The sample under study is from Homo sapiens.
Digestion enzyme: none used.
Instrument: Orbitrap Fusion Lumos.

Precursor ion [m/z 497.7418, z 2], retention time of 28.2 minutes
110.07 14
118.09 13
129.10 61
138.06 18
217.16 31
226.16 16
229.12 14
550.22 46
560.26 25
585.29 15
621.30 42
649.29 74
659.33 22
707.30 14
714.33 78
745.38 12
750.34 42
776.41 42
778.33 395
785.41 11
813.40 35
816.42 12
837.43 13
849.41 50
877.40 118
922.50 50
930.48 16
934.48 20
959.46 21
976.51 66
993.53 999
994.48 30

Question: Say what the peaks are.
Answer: {"immonium H": 110.07, "y1": 118.09, "y2": 217.16, "b5": 550.22, "b6-64": 585.29, "a6": 621.30, "b6": 649.29, "b7-64": 714.33, "a7": 750.34, "y7": 776.41, "b7": 778.33, "b8-64": 813.40, "a8": 849.41, "b8": 877.40, "parent": 994.48}

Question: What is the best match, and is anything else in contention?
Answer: AM(+15.99)HGHVEVV
Certainty: 99%

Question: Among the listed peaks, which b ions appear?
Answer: b5, b6, b7 and b8.